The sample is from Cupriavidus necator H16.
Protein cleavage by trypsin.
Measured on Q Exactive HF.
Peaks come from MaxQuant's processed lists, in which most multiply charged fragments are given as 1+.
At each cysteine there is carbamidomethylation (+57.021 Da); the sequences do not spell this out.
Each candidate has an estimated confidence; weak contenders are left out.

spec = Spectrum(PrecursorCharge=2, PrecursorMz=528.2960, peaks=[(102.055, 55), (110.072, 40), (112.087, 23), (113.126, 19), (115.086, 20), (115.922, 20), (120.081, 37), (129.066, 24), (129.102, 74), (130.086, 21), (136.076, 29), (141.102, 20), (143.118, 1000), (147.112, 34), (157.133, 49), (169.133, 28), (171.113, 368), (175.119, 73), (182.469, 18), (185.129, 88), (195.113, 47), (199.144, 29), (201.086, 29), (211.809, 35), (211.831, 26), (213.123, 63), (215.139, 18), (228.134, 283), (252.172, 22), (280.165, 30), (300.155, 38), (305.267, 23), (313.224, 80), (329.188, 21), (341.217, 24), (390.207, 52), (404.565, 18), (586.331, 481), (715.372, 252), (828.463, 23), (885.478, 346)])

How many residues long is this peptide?
Number of residues: 11.

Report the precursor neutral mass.
1054.577 Da = 2 × (m/z − 1.00728).

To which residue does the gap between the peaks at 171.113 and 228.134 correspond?
The gap is 57.021, which matches glycine (G), residue mass 57.021.

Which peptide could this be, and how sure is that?
#1 AVGIEPVGGTR (99%)

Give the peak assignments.
m/z 143.118: a2
m/z 586.331: y6
m/z 171.113: b2
m/z 885.478: y9
m/z 228.134: b3
m/z 715.372: y7
m/z 313.224: a4
m/z 175.119: y1
m/z 102.055: Imm-E
m/z 390.207: y4
m/z 300.155: internal GIE
m/z 341.217: b4
m/z 828.463: y8
m/z 112.087: Imm-R-NH3

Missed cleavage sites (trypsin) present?
Missed cleavages: none.

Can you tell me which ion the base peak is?
At m/z 143.118: a2, corresponding to the first 2 residues (AV), charge 1+, minus CO.

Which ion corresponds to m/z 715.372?
The peak at m/z 715.372 is y7: the last 7 residues (EPVGGTR), charge 1+.